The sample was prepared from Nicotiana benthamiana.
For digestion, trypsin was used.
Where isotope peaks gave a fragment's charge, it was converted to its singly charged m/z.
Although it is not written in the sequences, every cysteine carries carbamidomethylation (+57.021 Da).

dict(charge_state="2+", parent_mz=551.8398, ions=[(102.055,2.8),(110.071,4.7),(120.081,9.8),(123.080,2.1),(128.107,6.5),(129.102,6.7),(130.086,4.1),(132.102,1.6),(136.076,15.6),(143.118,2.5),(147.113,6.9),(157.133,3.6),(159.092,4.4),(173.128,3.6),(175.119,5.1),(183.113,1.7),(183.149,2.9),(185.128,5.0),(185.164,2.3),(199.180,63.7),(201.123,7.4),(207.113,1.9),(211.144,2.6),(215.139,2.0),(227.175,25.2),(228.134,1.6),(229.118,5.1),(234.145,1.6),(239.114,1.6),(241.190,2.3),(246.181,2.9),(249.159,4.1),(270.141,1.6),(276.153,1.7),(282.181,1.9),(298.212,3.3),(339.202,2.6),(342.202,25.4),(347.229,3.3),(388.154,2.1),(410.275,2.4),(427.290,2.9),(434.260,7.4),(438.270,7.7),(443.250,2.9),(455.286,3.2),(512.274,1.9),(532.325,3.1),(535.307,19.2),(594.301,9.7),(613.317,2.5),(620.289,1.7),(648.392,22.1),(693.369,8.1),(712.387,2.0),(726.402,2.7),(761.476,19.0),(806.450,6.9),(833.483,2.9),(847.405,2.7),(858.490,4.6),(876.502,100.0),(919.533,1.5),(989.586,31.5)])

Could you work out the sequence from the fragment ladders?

The precursor m/z of 551.8398 at charge 2+ translates to a neutral mass of 1101.665 Da.

y series, C-terminal residue first, counted from water plus a proton (19.018):
y1 147.113: +128.095 = K
y2 246.181: +99.068 = V
y3 347.229: +101.048 = T
y4 434.260: +87.031 = S
y5 535.307: +101.047 = T
y6 648.392: +113.085 = L/I
y7 761.476: +113.084 = L/I
y8 876.502: +115.026 = D
y9 989.586: +113.084 = L/I
Remainder from the last y ion to MH+: 113.09 = L/I

Here is the b series, read from the N-terminus and starting from a proton (1.007):
b2 227.175: +226.168 = maybe L/I + L/I
b3 342.202: +115.027 = D
b4 455.286: +113.084 = L/I

Match: ILDLLTSTVK, calculated mass 1101.665 Da. Telling L from I takes more than these masses.

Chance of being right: 99%
Labelled peaks: {"y(1)": 147.11, "y(2)": 246.18, "y(3)": 347.23, "y(4)": 434.26, "y(5)": 535.31, "y(6)": 648.39, "y(7)": 761.48, "y(8)": 876.50, "y(9)": 989.59, "b(2)": 227.18, "b(3)": 342.20, "b(4)": 455.29, "y(1)-H2O": 129.10, "y(1)-NH3": 130.09, "y(8)-H2O": 858.49, "a(2)": 199.18, "a(4)": 427.29, "int(TV-CO)": 173.13, "int(TV-H2O)": 183.11, "int(TV)": 201.12, "int(LT)": 215.14, "int(LD)": 229.12, "int(DLLT)": 443.25}